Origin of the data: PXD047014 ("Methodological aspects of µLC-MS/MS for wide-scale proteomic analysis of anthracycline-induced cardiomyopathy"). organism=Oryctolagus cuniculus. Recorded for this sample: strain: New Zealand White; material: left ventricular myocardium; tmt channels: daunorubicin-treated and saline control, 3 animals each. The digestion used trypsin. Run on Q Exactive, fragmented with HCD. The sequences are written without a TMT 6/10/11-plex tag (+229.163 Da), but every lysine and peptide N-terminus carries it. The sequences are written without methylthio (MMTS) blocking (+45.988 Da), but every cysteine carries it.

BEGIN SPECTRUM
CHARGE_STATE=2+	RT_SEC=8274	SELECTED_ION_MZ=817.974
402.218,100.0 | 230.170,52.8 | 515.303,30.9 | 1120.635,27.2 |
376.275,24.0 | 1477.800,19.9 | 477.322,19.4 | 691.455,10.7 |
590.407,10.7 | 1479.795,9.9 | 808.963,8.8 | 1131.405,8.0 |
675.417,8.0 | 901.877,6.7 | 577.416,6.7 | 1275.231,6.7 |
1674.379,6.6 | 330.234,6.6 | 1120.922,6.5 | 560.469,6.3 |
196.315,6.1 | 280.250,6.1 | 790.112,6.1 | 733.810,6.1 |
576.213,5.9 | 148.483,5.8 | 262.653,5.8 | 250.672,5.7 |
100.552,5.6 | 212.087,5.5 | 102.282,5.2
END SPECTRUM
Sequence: GDLPGSSTTLTK, almost certain
Mods: only the fixed ones
Formula: C65[13C]8H125N15[15N]2O24
Monoisotopic mass: 1633.9292 Da
Explained intensity: 65%
Backbone bonds with an ion: 6 of 11
From protein: Sorbin and SH3 domain containing 2 (SORBS2, A0A5F9DU28)
Residues: 379-390
Protein's organism: Oryctolagus cuniculus
Stretches of unproven order: G1-D2, P4-T8
Interpreted peaks:
230.170  whole tag
376.275  y1
402.218  b2
477.322  y2
515.303  b3
590.407  y3
691.455  y4
808.963  precursor-H2O²⁺
1120.635  y9